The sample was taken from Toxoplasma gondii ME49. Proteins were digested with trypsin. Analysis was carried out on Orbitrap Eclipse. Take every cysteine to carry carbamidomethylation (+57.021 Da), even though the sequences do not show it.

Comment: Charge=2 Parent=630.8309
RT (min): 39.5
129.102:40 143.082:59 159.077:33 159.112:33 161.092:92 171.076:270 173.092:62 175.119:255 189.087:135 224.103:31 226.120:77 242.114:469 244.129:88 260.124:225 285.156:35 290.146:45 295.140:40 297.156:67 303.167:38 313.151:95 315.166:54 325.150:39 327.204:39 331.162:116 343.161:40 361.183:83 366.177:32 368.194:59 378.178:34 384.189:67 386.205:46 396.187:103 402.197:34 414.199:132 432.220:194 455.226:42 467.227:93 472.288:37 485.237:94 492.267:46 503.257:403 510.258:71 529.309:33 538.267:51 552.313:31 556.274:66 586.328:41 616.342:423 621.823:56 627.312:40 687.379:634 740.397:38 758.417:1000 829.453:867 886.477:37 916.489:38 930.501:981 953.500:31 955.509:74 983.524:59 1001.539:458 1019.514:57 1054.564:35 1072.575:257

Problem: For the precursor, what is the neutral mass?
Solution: It comes to 1259.647 Da, via (m/z − 1.00728) × 2.

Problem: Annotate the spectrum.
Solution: 175.119 -> y(1), 290.146 -> y(2), 361.183 -> y(3), 432.220 -> y(4), 503.257 -> y(5), 616.342 -> y(6), 687.379 -> y(7), 930.501 -> y(10), 1001.539 -> y(11), 1072.575 -> y(12), 189.087 -> b(2), 260.124 -> b(3), 331.162 -> b(4), 983.524 -> y(11)-H2O, 492.267 -> y(11)-H2O²⁺, 1054.564 -> y(12)-H2O, 171.076 -> b(2)-H2O, 242.114 -> b(3)-H2O, 313.151 -> b(4)-H2O, 414.199 -> b(5)-H2O, 485.237 -> b(6)-H2O, 556.274 -> b(7)-H2O, 627.312 -> b(8)-H2O, 740.397 -> b(9)-H2O, 953.500 -> b(12)-H2O, 161.092 -> a(2), 303.167 -> a(4), 621.823 -> precursor-H2O²⁺, 143.082 -> internal AA, 159.077 -> internal SA, 173.092 -> internal AT, 226.120 -> internal AAT-H2O, 244.129 -> internal AAT, 315.166 -> internal AATA, 327.204 -> internal AAAL

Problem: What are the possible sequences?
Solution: TSAATAAALAAADR
Certainty: 99%